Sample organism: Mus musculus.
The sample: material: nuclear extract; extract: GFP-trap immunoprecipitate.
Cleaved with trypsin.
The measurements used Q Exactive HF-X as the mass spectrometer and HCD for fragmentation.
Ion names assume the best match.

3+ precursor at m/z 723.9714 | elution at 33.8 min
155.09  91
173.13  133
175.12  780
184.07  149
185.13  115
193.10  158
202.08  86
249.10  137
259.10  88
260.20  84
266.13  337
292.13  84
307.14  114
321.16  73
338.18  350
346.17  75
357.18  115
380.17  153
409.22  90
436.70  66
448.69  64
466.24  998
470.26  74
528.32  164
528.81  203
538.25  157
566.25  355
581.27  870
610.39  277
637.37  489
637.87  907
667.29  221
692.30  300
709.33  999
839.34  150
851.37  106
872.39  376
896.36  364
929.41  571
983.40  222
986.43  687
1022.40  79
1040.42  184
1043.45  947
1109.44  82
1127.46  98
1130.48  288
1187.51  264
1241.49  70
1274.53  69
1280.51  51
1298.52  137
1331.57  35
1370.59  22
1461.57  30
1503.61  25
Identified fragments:
  175.12 y1
  338.18 y2
  409.22 y3
  466.24 y4
  581.27 y5
  709.33 y6
  872.39 y7
  436.70 y7++
  929.41 y8
  986.43 y9
  1043.45 y10
  1130.48 y11
  1187.51 y12
  1274.53 y13
  1503.61 y16
  266.13 b2
  380.17 b4
  566.25 b5
  667.29 b6
  839.34 b8
  896.36 b9
  448.69 b9++
  983.40 b10
  1040.42 b11
  1127.46 b12
  1241.49 b14
  1298.52 b15
  1461.57 b16
  321.16 y2-NH3
  692.30 y6-NH3
  249.10 b2-NH3
  1022.40 b11-H2O
  1109.44 b12-H2O
  1280.51 b15-H2O
  538.25 a5
  184.07 internal-GGS-H2O
  202.08 internal-GGS
  259.10 internal-GGSG
  292.13 internal-YQ
Likeliest peptide: HQGGWTDGGSGSGGGYQDGAYR, 99%
Elemental formula: C90H124N30O34; Error: +1.3 ppm; Intensity explained: 78%; Backbone bonds with an ion: 18 of 21; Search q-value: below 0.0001; Source protein: Protein FAM98A (Fam98a, Q3TJZ6); Residues: 378-399; Organism: Mus musculus; Neutral mass: 2168.892 Da; Order taken from the database: H1-Q2, D7-G8